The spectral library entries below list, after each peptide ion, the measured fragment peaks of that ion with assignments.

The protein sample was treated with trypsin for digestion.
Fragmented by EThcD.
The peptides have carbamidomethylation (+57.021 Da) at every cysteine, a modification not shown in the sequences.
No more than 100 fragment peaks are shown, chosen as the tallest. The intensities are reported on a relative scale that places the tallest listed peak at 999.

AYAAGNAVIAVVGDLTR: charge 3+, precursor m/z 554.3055
137.6116 28
140.0735 32
141.2941 25
147.1730 25
148.5056 57
148.5102 77
152.6154 31
153.6595 30
172.8261 28
175.1187 82 y1
178.3161 999
178.3227 294
196.3137 30
207.1126 58 a2
213.1593 53 internal VI
235.1074 148 b2
252.1339 71 c2
260.1475 47 z2
272.7838 33
276.0045 32
276.1667 54 y2
306.1448 108 b3
330.1768 94
330.6871 90 y6(2+)
373.2310 81 z3
377.1818 68 b4
380.2203 49 y7(2+)
388.2060 75
401.2130 51
415.7395 81 y8(2+)
416.2216 108
432.1966 73
444.2689 121
451.2303 125 c5
451.7400 210
457.2098 34
472.2816 54 y9(2+)
488.2571 53 z4
500.8976 34
501.2739 506
504.2773 235 y4
512.1185 32
548.3013 57 precursor-18(3+)
549.2979 41
550.8080 859
561.2984 985 y5
565.2713 84 c6
570.8022 39
579.3187 221
660.3666 374 y6
678.3849 39 y14(2+)
678.8865 58 y14(2+)+i
688.8407 41
692.3865 61
693.3803 108
698.4786 94
711.8835 36
713.9020 185 y15(2+)
718.0685 35
718.3502 50 b8
724.4306 127
743.8976 112
759.4362 115 y7
763.4210 74
766.4597 68
787.4255 717 z16(2+)
848.4594 80 c9
898.5984 50
902.4720 125 b10
918.7969 48
919.4872 44
943.5558 63 y9
963.5352 46
969.6298 62
1001.5411 169 b11
1097.6377 89 z11
1106.6907 104
1117.6371 65 c12
1118.6370 88 c12+i
1174.6549 627 c13
1189.7125 47
1211.6791 134 z12
1269.7124 47 z13+1
1287.9508 48
1289.6827 101 c14
1303.7981 47
1401.8801 42
1402.7622 91 c15
1410.7789 120 z15
1411.7831 145 z15+1
1503.8113 607 c16
1504.8141 610 c16+i
1531.9194 48
1573.8398 44 z16
1574.8442 155 z16+1
1602.8608 36
Probability correct: 0.99